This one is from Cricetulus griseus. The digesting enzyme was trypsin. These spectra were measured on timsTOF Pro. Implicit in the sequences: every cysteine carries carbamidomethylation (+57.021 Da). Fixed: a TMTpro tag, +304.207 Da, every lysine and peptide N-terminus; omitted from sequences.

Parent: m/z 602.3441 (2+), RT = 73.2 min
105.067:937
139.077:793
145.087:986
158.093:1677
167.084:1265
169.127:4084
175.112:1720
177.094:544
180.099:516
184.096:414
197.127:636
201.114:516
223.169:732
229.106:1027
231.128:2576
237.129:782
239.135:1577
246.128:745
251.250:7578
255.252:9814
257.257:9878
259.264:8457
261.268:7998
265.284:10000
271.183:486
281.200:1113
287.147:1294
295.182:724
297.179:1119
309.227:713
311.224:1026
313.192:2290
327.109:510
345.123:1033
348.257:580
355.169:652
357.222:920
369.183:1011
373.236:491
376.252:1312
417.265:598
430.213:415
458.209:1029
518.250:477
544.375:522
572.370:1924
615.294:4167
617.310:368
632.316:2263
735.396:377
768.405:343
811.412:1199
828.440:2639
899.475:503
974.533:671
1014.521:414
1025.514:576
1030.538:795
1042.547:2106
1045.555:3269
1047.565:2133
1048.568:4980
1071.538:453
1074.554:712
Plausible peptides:
1. APVPSCLR: 0.85
Modifications: only the fixed ones
Elemental formula: C46[13C]7H91N13[15N]2O14S
Error: -2.5 ppm
Share of listed intensity explained: 13%
Backbone bonds with an ion: 2 of 7
Observed mass: 1202.674 Da
Peaks accounted for:
105.067:937 unknown
139.077:793 unknown
145.087:986 unknown
158.093:1677 y1-NH3
167.084:1265 unknown
169.127:4084 unknown
175.112:1720 unknown
177.094:544 unknown
180.099:516 unknown
184.096:414 unknown
197.127:636 unknown
201.114:516 unknown
223.169:732 unknown
229.106:1027 unknown
231.128:2576 unknown
237.129:782 unknown
239.135:1577 unknown
246.128:745 unknown
251.250:7578 unknown
255.252:9814 unknown
257.257:9878 unknown
259.264:8457 unknown
261.268:7998 unknown
265.284:10000 unknown
271.183:486 unknown
281.200:1113 unknown
287.147:1294 unknown
295.182:724 unknown
297.179:1119 unknown
309.227:713 unknown
311.224:1026 unknown
313.192:2290 unknown
327.109:510 unknown
345.123:1033 unknown
348.257:580 a1
355.169:652 unknown
357.222:920 unknown
369.183:1011 unknown
373.236:491 unknown
376.252:1312 b1
417.265:598 unknown
430.213:415 unknown
458.209:1029 unknown
518.250:477 unknown
544.375:522 a3
572.370:1924 b3
615.294:4167 y5-NH3
617.310:368 unknown
632.316:2263 y5
735.396:377 unknown
768.405:343 unknown
811.412:1199 y7-NH3
828.440:2639 y7
899.475:503 unknown
974.533:671 unknown
1014.521:414 unknown
1025.514:576 unknown
1030.538:795 unknown
1042.547:2106 unknown
1045.555:3269 unknown
1047.565:2133 unknown
1048.568:4980 unknown
1071.538:453 unknown
1074.554:712 unknown